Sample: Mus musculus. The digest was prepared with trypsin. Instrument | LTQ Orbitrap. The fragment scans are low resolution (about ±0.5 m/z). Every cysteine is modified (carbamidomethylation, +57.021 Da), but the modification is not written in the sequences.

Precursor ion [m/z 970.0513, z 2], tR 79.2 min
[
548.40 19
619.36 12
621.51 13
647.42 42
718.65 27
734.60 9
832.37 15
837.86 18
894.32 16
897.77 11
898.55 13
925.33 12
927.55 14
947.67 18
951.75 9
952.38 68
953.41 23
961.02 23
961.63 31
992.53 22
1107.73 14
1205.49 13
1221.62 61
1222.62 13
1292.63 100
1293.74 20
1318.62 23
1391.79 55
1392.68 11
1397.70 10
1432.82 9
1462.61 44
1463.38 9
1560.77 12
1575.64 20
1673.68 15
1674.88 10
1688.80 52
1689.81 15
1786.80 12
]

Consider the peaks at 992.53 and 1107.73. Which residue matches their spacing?
The residue matching the gap of 115.20 is aspartate (D), residue mass 115.03.

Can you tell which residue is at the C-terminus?
Lysine, symbol K.

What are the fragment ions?
621.51 y5, 734.60 y6, 992.53 y8, 1107.73 y9, 1221.62 y10, 1292.63 y11, 1391.79 y12, 1462.61 y13, 1575.64 y14, 1688.80 y15, 548.40 b5, 647.42 b6, 718.65 b7, 832.37 b8, 947.67 b9, 1205.49 b11, 1318.62 b12, 1432.82 b13, 1560.77 b14, 1673.68 b15, 1786.80 b16, 619.36 a6, 961.02 precursor-H2O++, 1222.62 y10 M+1, 1293.74 y11 M+1, 1392.68 y12 M+1, 1689.81 y15 M+1

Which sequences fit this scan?
  HILLAVANDEELNQLLK[Label:13C(6)] (prob. 99%)

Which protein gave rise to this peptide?
Core histone macro-H2A.2 (Macroh2a2, Q8CCK0), residues 80 to 96 (other genes whose proteins hold it: 1).

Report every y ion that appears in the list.
y5, y6, y8, y9, y10, y11, y12, y13, y14 and y15.

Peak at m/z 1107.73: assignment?
The peak at m/z 1107.73 belongs to y9, i.e. the last 9 residues (DEELNQLLK), charge 1+.

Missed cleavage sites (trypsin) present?
No missed sites.